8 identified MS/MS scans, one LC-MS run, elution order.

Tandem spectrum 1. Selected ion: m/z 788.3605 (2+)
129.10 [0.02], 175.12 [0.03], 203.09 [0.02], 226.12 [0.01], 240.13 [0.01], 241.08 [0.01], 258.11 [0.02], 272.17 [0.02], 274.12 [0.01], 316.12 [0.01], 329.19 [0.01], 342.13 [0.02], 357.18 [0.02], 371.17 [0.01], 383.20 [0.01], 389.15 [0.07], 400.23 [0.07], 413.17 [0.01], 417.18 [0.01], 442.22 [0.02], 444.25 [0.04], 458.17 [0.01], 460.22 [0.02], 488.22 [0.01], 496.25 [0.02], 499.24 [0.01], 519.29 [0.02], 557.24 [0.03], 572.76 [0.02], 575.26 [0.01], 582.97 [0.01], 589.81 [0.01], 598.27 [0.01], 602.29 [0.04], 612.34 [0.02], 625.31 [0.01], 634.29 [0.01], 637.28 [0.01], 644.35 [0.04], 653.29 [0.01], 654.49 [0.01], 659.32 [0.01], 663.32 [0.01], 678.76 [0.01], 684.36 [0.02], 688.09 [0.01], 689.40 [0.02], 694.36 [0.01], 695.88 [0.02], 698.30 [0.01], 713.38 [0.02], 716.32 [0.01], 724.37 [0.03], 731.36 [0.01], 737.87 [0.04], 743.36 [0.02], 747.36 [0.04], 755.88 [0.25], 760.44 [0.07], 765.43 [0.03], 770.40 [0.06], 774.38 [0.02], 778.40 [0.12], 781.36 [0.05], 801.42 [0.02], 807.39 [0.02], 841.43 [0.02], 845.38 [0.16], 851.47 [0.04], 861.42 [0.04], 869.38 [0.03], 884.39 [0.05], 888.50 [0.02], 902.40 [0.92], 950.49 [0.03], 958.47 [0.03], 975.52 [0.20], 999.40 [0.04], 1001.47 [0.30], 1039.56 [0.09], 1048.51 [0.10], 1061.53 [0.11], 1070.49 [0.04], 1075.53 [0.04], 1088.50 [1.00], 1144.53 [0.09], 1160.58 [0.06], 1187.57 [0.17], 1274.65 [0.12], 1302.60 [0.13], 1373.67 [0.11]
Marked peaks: y1 (175.12), y2 (272.17), y3 (400.23), y5 (602.29), y9 (902.40), y10 (1001.47), y11 (1088.50), y12 (1187.57), y13 (1302.60), b2 (203.09), b3 (274.12), b4 (389.15), b5 (488.22), b6 (575.26), b10 (845.38), y3-17 (383.20), y9-18 (884.39), y11-18 (1070.49), b6-18 (557.24), a5 (460.22), int. QP (226.12), int. AAD (258.11), int. AADV (357.18)
ID: MAADVSVGGGESDQPR
Estimated confidence: 0.99

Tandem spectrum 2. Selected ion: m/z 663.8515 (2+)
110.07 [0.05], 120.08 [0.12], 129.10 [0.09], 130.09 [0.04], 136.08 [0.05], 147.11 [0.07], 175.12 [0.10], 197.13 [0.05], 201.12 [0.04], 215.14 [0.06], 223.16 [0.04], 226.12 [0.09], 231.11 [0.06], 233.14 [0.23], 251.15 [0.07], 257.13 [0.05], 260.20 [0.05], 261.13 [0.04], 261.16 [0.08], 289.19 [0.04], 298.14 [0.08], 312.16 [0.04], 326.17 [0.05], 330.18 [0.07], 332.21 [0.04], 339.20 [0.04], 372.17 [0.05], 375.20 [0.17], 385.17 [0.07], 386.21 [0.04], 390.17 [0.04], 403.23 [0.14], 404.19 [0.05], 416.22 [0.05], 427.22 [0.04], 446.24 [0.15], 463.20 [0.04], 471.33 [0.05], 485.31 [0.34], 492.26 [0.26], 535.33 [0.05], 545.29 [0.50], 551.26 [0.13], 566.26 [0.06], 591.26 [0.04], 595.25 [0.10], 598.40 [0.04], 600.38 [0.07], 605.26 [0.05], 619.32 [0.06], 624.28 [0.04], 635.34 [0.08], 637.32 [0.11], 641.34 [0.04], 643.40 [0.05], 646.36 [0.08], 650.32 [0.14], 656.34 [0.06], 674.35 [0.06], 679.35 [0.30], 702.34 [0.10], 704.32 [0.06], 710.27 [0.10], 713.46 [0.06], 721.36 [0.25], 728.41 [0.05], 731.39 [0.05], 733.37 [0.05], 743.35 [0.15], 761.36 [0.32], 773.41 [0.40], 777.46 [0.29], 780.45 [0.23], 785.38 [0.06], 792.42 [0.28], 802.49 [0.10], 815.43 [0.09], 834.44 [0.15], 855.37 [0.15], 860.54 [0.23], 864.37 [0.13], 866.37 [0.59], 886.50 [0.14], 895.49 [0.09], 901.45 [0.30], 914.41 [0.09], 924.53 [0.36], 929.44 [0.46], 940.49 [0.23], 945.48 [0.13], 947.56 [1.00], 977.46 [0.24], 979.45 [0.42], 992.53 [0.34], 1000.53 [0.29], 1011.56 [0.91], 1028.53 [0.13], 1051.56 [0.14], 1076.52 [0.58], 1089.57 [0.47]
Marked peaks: y1 (147.11), y4 (535.33), y6 (777.46), y7 (924.53), y8 (1011.56), y1-18 (129.10), y1-17 (130.09), y4-64 (471.33), y5-64 (600.38), y5-18 (646.36), y6-64 (713.46), y8-64 (947.56), b3-18 (298.14), b4-18 (385.17), imm. F (120.08)
ID: DSISFLEM[Oxidation]LKK
Estimated confidence: 0.90

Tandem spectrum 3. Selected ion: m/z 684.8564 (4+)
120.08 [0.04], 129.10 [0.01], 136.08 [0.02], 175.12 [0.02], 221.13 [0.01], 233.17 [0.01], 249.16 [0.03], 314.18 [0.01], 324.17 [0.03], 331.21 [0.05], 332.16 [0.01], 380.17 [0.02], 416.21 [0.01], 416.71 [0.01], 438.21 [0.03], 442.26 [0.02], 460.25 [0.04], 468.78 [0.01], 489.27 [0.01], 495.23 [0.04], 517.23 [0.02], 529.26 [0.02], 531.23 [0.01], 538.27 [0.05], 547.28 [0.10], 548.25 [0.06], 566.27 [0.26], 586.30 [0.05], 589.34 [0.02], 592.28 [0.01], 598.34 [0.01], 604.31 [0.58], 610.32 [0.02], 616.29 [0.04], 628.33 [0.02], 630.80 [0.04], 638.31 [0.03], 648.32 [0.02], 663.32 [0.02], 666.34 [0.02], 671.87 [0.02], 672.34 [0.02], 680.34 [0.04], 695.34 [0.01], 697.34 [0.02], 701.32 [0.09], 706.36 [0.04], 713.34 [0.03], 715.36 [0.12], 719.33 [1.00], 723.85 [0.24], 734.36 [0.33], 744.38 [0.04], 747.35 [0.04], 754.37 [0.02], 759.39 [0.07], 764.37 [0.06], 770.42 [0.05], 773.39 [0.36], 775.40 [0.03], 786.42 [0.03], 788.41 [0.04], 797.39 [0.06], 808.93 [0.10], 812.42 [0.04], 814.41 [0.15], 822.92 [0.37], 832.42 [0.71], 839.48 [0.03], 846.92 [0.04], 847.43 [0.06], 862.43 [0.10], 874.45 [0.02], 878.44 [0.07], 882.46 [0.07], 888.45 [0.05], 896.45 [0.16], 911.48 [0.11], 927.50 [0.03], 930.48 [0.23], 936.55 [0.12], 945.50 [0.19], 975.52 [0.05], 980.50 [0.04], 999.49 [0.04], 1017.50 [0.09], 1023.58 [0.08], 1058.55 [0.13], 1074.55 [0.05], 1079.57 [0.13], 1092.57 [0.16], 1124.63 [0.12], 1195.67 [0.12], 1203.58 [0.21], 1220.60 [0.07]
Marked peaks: y1 (175.12), y3 (331.21), y4 (460.25), y5 (547.28), y6 (604.31), y7 (719.33), y8 (832.42), y8^2 (416.71), y9 (945.50), y10 (1092.57), b3 (324.17), b4 (438.21), b5 (495.23), b6 (566.27), b7 (663.32), b7^2 (332.16), b8 (734.36), b9^2 (416.21), b10 (930.48), b13 (1203.58), b14^2 (666.34), b15^2 (723.85), b16^2 (773.39), b17^2 (822.92), b18^2 (896.45), y6-18 (586.30), y7-18 (701.32), y8-18 (814.41), y9-18 (927.50), y10-17^2 (538.27), b12-17^2 (529.26), a8 (706.36), int. HNGA (380.17), int. KDVV (442.26), int. FLLD (489.27), imm. F (120.08)
ID: SVHNGAPAPVSGEKDVVFLLDGSEGVR
Estimated confidence: 0.99

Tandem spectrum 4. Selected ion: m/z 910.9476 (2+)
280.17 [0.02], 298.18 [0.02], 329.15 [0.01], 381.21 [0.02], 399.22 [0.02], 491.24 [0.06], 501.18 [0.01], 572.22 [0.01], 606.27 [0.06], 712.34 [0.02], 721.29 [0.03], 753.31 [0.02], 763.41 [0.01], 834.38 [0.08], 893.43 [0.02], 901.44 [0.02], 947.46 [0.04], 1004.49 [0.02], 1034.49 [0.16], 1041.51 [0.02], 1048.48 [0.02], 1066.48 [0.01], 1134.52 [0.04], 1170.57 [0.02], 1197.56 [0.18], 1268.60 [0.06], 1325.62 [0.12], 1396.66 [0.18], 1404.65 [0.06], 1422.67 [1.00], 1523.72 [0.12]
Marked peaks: y4 (491.24), y5 (606.27), y6 (721.29), y7 (834.38), y8 (947.46), y9 (1034.49), y10 (1197.56), y11 (1268.60), y12 (1325.62), y13 (1422.67), y14 (1523.72), b3 (298.18), b4 (399.22), y13-18 (1404.65), b3-18 (280.17), b4-18 (381.21)
ID: SPITPGAYSILDDAMNR
Estimated confidence: 0.99

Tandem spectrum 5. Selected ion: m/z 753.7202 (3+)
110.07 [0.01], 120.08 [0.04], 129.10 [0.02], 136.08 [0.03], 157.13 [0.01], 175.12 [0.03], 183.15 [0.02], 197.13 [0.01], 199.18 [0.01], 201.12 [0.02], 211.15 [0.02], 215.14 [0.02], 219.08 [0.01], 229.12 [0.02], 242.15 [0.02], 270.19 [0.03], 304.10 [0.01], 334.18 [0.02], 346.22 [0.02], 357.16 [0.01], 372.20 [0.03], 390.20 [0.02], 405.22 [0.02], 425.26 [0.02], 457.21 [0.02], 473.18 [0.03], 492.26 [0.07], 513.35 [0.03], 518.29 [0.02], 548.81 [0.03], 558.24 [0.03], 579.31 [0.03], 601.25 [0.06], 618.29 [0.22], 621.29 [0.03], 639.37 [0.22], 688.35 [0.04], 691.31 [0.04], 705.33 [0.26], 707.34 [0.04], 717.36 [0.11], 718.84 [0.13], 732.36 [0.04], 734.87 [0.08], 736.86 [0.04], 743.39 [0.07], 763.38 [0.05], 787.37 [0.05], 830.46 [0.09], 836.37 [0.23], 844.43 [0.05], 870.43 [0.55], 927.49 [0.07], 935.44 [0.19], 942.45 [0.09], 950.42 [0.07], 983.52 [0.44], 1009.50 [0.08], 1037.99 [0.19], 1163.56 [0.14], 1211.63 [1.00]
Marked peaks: y3 (390.20), y5 (618.29), y6 (705.33), y7 (836.37), y8 (935.44), y10 (1163.56), b2 (270.19), b8 (870.43), b9 (983.52), b9^2 (492.26), b10^2 (548.81), b11 (1211.63), y1-18 (129.10), b3-18^2 (175.12), int. IP-28 (183.15), int. DL-28 (201.12), int. IP (211.15), int. MS (219.08), int. DL (229.12), int. PMQ (357.16), int. PGTTED (601.25)
ID: RIPGTTEDLLDIVMSPMQDK
Estimated confidence: 0.99

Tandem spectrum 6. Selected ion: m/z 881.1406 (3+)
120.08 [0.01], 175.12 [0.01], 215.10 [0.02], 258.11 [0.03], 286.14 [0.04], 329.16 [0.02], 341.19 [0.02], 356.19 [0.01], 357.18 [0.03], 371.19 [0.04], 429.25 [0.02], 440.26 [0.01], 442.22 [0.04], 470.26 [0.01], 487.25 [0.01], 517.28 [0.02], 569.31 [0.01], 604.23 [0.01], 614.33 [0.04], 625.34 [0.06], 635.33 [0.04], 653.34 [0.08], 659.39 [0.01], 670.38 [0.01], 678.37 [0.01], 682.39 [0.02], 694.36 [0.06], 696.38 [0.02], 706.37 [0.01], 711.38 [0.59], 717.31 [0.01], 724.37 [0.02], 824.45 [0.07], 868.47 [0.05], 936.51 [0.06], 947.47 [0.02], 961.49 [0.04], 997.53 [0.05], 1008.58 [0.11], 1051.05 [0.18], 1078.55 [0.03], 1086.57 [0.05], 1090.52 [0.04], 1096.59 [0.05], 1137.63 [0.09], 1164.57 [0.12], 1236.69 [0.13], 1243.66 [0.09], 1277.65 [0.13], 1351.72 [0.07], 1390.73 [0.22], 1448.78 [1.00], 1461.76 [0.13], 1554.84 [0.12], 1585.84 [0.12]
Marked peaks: y1 (175.12), y5 (517.28), y6 (614.33), y7 (711.38), y7^2 (356.19), y8 (824.45), y10 (1008.58), y11 (1137.63), y11^2 (569.31), y12 (1236.69), y13 (1351.72), y14 (1448.78), y15 (1585.84), y20^2 (1051.05), y21^2 (1086.57), b2 (215.10), b3 (286.14), b4 (357.18), b5 (470.26), y3-18 (329.16), y7-17 (694.36), int. DAA (258.11), int. DAAL (371.19), int. APLF (429.25), int. PLFASH (653.34), imm. F (120.08)
ID: VDAALAPLFASHPDVEALIPPGLGDR
Estimated confidence: 0.99
Looks chimeric with: ATSNLTQENMPTLFVESVLEVHGK (3+, m/z 882.11): y3 (341.19), y4 (440.26), b5 (487.25), y6 (682.39), y9 (997.53)

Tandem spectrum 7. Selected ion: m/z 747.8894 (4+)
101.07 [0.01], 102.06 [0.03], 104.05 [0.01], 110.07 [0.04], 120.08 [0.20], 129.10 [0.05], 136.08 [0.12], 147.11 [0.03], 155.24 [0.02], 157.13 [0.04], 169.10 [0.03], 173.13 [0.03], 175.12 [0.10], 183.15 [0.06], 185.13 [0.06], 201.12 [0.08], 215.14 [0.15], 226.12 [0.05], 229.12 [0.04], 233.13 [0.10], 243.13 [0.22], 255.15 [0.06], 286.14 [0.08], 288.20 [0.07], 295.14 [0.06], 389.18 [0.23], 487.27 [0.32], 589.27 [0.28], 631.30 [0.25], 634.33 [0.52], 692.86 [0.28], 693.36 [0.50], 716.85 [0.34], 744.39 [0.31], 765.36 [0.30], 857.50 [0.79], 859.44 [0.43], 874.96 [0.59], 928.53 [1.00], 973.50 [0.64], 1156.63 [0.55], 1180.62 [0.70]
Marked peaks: y1 (175.12), y2 (288.20), y7 (857.50), y8 (928.53), y10 (1180.62), y12^2 (692.86), y15^2 (859.44), y17^2 (973.50), b2 (243.13), b6 (744.39), b10 (1156.63), a2 (215.14), int. EV-28 (201.12), int. EV (229.12), int. LDG (286.14), int. PYQ (389.18), imm. Q (101.07), imm. E (102.06), imm. H (110.07), imm. F (120.08), imm. Y (136.08)
ID: LEIPYQAEVLDGYLGFDHAATLFHIR
Estimated confidence: 0.90

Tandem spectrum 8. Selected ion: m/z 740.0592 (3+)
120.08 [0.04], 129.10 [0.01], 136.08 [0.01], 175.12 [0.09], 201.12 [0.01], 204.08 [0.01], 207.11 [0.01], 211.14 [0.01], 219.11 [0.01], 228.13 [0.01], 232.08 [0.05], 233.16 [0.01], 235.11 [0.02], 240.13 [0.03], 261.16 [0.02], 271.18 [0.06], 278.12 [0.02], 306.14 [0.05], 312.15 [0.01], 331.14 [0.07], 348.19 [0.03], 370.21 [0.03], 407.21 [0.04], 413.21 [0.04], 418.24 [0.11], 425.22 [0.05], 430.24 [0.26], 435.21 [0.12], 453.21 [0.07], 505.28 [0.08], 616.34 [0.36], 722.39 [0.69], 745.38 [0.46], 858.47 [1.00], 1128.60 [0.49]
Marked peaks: y1 (175.12), y4 (430.24), y6 (616.34), y7 (745.38), y8 (858.47), y11 (1128.60), b2 (232.08), b3 (331.14), y4-17 (413.21), y4-17^2 (207.11), a2 (204.08), int. VNGV (370.21), imm. F (120.08)
ID: AC[Carbamidomethyl]VITALDFVNGVLESVPTGR
Estimated confidence: 0.90

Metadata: Species listed for the study: Homo sapiens and Toxoplasma gondii RH. Experimental condition: strain: RH AP2XII-1 mAID / AP2XI-2 mAID; material: infected human foreskin fibroblast cells; genotype: AP2XII-1 and AP2XI-2 conditional double knockdown (auxin-inducible degron); treatment: indole-3-acetic acid (AP2 depletion); time: 48 h; medium: DMEM with 10% fetal bovine serum. Proteins were subjected to digestion with trypsin. Instrument for these spectra: Q Exactive HF.